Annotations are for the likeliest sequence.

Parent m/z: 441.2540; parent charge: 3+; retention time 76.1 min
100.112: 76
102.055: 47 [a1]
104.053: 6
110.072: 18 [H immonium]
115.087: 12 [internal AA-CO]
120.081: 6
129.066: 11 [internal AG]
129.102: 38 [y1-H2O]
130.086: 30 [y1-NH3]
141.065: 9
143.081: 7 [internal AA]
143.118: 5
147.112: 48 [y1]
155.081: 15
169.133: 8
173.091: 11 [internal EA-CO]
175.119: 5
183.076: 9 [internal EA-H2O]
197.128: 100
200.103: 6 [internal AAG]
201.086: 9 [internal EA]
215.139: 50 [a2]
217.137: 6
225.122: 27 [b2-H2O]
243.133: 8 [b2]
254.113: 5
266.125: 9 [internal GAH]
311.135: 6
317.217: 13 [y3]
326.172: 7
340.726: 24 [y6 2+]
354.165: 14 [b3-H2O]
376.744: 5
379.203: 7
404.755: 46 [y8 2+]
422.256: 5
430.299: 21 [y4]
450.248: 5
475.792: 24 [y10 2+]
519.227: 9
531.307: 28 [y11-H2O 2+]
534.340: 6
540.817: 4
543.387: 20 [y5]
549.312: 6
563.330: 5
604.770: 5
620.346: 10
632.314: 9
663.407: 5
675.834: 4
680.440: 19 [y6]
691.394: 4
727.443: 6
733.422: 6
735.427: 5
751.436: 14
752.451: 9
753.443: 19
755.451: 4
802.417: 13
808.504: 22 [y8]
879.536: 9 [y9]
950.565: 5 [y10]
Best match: ELEAAGAHILGIK
Probability correct: 99%
PTMs: none; Elemental formula: C59H100N16O18; Bond coverage: 9 of 12; Taxon: Bacillus atrophaeus; Neutral mass: 1320.740 Da; Residues the ladder does not order: E1-L2, G6-A7, G11-I12

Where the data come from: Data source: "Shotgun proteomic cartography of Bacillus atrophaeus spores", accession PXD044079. The material is from Bacillus atrophaeus ATCC 9372. Sample conditions: strain: ATCC 9372; material: spores; extract: SDS-PAGE single band, trypsin digest. Cleavage enzyme: trypsin. Measurements were performed with Q Exactive HF as the instrument.